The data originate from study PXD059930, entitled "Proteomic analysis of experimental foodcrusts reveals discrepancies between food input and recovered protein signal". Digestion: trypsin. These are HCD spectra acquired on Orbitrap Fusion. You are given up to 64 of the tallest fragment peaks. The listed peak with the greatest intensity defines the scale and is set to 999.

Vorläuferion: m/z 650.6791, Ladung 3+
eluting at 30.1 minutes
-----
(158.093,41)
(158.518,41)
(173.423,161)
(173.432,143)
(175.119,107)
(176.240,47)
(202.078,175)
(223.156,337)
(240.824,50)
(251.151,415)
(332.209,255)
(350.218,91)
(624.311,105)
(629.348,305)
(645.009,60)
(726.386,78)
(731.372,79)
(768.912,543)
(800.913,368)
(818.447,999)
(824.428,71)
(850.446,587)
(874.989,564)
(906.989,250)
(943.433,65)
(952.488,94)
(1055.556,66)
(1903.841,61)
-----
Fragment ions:
175.12  y1
731.37  y6
800.91  y13++
850.45  y14++
906.99  y15++
251.15  b2
350.22  b3
158.09  y1-NH3
1055.56  y9-CH4SO
768.91  y13-CH4SO++
818.45  y14-CH4SO++
874.99  y15-CH4SO++
332.21  b3-H2O
223.16  a2
629.35  p-CH4SO+++
645.01  p-NH3+++
Best hit: HLVPLRDQM[+15.9949]LQEEVAR (high)
Chemical formula: C83H140N26O26S; Calculated monoisotopic mass: 1949.0153 Da; Explained intensity: 82%; Order taken from the database: P4-L10, Q11-A15